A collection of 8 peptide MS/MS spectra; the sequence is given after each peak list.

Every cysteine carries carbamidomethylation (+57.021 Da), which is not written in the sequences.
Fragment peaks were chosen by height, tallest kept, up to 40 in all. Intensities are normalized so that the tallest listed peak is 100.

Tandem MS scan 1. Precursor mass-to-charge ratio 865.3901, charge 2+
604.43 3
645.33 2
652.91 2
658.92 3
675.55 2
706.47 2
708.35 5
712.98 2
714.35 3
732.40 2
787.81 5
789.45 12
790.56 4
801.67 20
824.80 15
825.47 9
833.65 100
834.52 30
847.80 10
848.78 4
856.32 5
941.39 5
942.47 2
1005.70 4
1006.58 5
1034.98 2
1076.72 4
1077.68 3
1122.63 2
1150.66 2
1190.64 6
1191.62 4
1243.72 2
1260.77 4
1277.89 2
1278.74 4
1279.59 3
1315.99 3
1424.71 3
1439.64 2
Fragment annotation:
- y5, 604.43
- y7, 789.45
- y9, 1005.70
- y10, 1076.72
- y11, 1190.64
- y13, 1424.71
- y13++, 712.98
- b9, 941.39
- b7-NH3, 708.35
- y7 M+1, 790.56
- b9 M+1, 942.47
- y10 M+1, 1077.68
- y11 M+1, 1191.62
Interpretation: M(ox)SAM(ox)SNATDNASELKK
Estimated probability: 90%
Chemical formula: C67H116N20O29S2; Bond coverage: 6 of 15; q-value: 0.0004

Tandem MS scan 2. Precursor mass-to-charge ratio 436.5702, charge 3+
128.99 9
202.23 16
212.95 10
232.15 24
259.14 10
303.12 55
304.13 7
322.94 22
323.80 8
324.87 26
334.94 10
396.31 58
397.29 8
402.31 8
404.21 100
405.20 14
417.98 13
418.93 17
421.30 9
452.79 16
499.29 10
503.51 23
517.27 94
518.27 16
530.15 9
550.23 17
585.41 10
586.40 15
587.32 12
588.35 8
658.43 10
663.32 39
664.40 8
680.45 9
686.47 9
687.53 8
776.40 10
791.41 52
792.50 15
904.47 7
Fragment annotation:
- y5++, 322.94
- y6++, 404.21
- b5, 402.31
- y4-NH3, 499.29
Interpretation: LSSGGVYQLEVR
Estimated probability: 90%
Chemical formula: C57H94N16O19; Bond coverage: 3 of 11; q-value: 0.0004; Source protein: Uncharacterized protein (POPTR_002G263700, B9GS00); Location: 20-31

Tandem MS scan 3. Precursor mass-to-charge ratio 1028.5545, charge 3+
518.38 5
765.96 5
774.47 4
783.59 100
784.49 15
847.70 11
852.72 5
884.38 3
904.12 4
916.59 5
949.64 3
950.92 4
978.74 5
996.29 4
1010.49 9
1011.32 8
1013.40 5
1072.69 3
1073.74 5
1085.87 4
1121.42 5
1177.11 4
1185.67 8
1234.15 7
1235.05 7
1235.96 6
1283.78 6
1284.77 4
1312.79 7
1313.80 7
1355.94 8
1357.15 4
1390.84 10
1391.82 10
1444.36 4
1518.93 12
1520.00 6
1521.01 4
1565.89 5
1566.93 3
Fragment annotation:
- y5, 518.38
- y11, 1072.69
- y12, 1185.67
- y16, 1565.89
- y16++, 783.59
- y17++, 847.70
- y18++, 904.12
- b9, 916.59
- b13, 1390.84
- b14, 1518.93
- b25++, 1283.78
- b27++, 1355.94
- y16-H2O++, 774.47
- b13 M+1, 1391.82
- b14 M+1, 1520.00
- y16 M+1, 1566.93
Interpretation: VVM(ox)ASDLLALTM(ox)LKPPGELGADIVVGSAQR
Estimated probability: 90%
Chemical formula: C134H231N35O43S2; Bond coverage: 8 of 29; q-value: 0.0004

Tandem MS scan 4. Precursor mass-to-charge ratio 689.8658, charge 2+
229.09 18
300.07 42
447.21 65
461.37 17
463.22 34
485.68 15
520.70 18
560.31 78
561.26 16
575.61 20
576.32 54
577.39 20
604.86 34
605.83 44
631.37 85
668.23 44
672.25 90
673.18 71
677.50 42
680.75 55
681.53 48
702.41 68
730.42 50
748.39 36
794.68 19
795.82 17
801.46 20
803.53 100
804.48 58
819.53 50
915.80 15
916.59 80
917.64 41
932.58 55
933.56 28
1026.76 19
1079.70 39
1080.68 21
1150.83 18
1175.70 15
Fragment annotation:
- y4, 447.21
- y5, 560.31
- y6, 631.37
- y7, 702.41
- y8, 803.53
- y9, 916.59
- y10, 1079.70
- y11, 1150.83
- b2, 229.09
- b3, 300.07
- b4, 463.22
- b5, 576.32
- b6, 677.50
- b7, 748.39
- b8, 819.53
- b9, 932.58
- b11, 1175.70
- b7-H2O, 730.42
- b8-H2O, 801.46
- precursor-H2O++, 680.75
- y5 M+1, 561.26
- b5 M+1, 577.39
- y8 M+1, 804.48
- y9 M+1, 917.64
- b9 M+1, 933.56
- y10 M+1, 1080.68
Interpretation: DLAYLTAALNEGK
Estimated probability: 99%
Chemical formula: C61H99N15O21; Bond coverage: 9 of 12; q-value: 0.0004

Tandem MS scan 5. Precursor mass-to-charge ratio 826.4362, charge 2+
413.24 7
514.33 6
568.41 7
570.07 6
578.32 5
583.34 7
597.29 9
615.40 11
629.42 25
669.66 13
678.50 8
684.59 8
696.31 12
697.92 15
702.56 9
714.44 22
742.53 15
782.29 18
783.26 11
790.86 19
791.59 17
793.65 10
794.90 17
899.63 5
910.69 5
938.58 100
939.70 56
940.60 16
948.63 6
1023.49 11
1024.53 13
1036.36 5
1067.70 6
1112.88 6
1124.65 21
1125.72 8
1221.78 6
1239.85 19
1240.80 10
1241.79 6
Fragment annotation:
- y6, 629.42
- y7, 742.53
- y9, 938.58
- y10, 1067.70
- y11, 1124.65
- y12, 1239.85
- b4, 413.24
- b7, 714.44
- b9, 910.69
- b10, 1023.49
- y12-H2O, 1221.78
- b6-NH3, 568.41
- b7-H2O, 696.31
- y9 M+1, 939.70
- y11 M+1, 1125.72
- y12 M+1, 1240.80
Interpretation: LSLVDGEPVLGDNPAR
Estimated probability: 90%
Chemical formula: C71H118N20O25; Bond coverage: 6 of 15; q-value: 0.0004

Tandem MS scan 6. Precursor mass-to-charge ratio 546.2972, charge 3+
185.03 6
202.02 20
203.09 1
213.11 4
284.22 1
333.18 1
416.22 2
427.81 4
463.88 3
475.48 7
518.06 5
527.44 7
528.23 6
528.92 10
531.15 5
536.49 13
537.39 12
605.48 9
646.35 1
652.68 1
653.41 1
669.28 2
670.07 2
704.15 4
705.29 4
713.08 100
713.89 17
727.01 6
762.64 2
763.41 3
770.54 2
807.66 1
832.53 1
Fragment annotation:
- y5, 518.06
- y11++, 605.48
- y12++, 669.28
- y13++, 713.08
- y13+++, 475.48
- y14++, 762.64
- b2, 213.11
- a2, 185.03
Interpretation: LVSQILEHAQGQSAR
Estimated probability: 99%
Chemical formula: C69H117N23O23; Bond coverage: 5 of 14; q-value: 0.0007

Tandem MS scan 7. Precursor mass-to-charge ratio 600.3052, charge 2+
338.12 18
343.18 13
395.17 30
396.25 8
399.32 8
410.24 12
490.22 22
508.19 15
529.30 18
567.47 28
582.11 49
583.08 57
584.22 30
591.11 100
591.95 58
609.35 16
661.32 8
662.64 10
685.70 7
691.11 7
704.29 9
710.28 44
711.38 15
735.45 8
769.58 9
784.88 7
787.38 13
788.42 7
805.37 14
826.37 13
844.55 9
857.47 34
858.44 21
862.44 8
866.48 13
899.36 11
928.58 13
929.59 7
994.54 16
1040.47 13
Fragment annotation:
- y2, 338.12
- y3, 395.17
- y4, 508.19
- y5, 609.35
- y6, 710.28
- y7, 857.47
- y8, 928.58
- y9++, 529.30
- b4, 343.18
- b8, 805.37
- b9, 862.44
- y9-NH3, 1040.47
- b8-H2O, 787.38
- b5 or y4-H2O, 490.22
- y3 M+1, 396.25
- y6 M+1, 711.38
- b8-H2O M+1, 788.42
- y7 M+1, 858.44
- y8 M+1, 929.59
Interpretation: AAEAFTTIGYR
Estimated probability: 99%
Chemical formula: C54H82N14O17; Bond coverage: 8 of 10; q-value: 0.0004

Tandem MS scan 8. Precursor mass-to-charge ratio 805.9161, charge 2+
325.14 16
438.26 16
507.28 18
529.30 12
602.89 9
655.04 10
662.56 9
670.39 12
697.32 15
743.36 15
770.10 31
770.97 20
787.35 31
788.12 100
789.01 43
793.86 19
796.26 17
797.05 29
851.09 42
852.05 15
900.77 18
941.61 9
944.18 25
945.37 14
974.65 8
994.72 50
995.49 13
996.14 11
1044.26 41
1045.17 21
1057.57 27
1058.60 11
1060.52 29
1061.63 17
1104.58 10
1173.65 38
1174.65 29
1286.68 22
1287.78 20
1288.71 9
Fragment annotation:
- y4, 507.28
- y5, 670.39
- y8, 1060.52
- y9, 1173.65
- y10, 1286.68
- b3, 325.14
- b4, 438.26
- b8, 941.61
- b9, 1104.58
- precursor-H2O++, 797.05
- y8 M+1, 1061.63
- y9 M+1, 1174.65
- y10 M+1, 1287.78
Interpretation: NPIIIDQFYCLSK
Estimated probability: 99%
Chemical formula: C74H115N17O21S; Bond coverage: 5 of 12; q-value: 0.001

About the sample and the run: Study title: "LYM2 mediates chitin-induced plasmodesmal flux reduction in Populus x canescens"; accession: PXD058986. The sample material stems from Populus tremula x Populus alba. The study asks whether poplar LYM2 paralogs and PcLYM2-2 splice variants are made as proteins and bind chitin. Leaf protein extracts of soil-grown grey poplar were enriched on chitin magnetic beads, and the pull-downs were separated by SDS-PAGE, digested in-gel and analysed by LC-MS/MS; there is no control group. Digest: trypsin. Analysis was carried out on LTQ Orbitrap Velos. Fragment tolerance: 0.5 m/z.